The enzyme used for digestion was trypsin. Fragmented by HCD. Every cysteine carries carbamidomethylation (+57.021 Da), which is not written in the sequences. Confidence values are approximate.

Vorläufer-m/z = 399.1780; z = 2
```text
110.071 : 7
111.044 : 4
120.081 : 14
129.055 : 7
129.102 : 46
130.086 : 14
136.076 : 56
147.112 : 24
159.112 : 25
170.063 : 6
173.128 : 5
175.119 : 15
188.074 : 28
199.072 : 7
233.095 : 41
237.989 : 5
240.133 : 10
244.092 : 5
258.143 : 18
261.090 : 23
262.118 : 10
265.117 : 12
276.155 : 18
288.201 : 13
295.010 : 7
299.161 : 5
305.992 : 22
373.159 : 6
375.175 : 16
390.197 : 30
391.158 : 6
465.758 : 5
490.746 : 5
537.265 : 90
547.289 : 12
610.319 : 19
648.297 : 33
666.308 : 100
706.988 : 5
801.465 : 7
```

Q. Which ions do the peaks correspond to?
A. 147.112 y1, 276.155 y2, 390.197 y3, 537.265 y4, 666.308 y5, 261.090 b2, 129.102 y1-H2O, 130.086 y1-NH3, 258.143 y2-H2O, 648.297 y5-H2O, 233.095 a2, 244.092 NE internal, 262.118 FN internal, 391.158 EFN internal, 120.081 immonium F

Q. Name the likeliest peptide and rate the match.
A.
1. MEFNEK	0.99